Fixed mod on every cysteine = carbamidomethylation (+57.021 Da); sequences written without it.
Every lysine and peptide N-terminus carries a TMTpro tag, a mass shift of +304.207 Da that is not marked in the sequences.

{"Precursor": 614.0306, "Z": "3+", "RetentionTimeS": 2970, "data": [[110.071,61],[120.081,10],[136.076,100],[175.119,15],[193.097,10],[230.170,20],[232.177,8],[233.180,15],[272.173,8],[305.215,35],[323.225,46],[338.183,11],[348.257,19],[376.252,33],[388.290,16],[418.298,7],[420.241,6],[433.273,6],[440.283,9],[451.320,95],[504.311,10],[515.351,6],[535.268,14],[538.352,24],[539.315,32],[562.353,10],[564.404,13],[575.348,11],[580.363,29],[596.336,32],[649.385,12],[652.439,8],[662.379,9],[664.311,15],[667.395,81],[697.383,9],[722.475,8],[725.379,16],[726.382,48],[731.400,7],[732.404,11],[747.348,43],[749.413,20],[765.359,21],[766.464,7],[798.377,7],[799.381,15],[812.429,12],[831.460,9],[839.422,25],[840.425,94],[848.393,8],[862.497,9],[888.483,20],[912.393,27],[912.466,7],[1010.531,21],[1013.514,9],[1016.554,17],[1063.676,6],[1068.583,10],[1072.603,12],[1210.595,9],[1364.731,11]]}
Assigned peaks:
451.320,y1 +K
564.404,y2 +L
722.475,y4 +AS
433.273,b1 +Q
504.311,b2 +A
575.348,b3 +A
662.379,b4 +S
749.413,b5 +S
862.497,b6 +L
731.400,b5-H2O
305.215,whole tag
Sequence: QAASSLQQASLK - 0.90
Formula: C67[13C]14H140N18[15N]4O25 | Calculated mass: 1839.0711 Da | Bonds covered: 9 of 11 | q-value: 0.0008 | Protein match: Stress-70 protein, mitochondrial (Hspa9, P48721) | Position in protein: 635-646 | Observed mass: 1839.070 Da

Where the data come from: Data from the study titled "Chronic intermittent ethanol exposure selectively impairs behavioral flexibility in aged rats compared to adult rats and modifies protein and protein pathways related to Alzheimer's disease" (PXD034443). The sample analysed here came from Rattus norvegicus. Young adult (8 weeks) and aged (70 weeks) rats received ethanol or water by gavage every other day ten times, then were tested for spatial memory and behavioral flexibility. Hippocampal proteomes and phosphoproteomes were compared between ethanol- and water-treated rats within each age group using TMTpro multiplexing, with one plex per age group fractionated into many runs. The sample: material: hippocampus; time: aged (70 weeks old at start); tmt mix: ethanol gavage and water gavage rats; fraction: 10. Proteolytic enzyme: trypsin. Source instrument: Q Exactive HF.